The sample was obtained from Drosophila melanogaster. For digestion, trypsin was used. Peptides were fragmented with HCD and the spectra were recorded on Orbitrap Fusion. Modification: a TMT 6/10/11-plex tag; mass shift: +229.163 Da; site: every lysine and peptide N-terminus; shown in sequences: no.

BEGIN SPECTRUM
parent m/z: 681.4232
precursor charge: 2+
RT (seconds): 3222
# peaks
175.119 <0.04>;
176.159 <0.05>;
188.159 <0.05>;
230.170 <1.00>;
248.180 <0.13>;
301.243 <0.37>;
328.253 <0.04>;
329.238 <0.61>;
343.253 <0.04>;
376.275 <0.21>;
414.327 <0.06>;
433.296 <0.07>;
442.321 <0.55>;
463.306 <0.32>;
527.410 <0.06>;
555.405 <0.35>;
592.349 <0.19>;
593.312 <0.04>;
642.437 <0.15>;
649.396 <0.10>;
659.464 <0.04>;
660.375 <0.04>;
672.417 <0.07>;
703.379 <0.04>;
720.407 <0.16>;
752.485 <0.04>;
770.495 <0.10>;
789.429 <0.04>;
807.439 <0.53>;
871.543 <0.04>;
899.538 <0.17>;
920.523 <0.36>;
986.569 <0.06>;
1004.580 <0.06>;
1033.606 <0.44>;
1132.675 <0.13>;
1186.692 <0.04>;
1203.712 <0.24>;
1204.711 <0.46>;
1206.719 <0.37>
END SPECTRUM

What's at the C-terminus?
Lysine, written K.

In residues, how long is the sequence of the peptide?
8 residues.

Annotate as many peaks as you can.
* 376.275 = y1
* 463.306 = y2
* 592.349 = y3
* 720.407 = y4
* 807.439 = y5
* 920.523 = y6
* 1033.606 = y7
* 329.238 = b1
* 442.321 = b2
* 555.405 = b3
* 642.437 = b4
* 770.495 = b5
* 899.538 = b6
* 986.569 = b7
* 703.379 = y4-NH3
* 789.429 = y5-H2O
* 752.485 = b5-H2O
* 301.243 = a1
* 414.327 = a2
* 527.410 = a3
* 871.543 = a6
* 672.417 = parent-H2O^2+
* 230.170 = cleaved tag

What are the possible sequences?
VLLSQESK
Posterior probability: 99%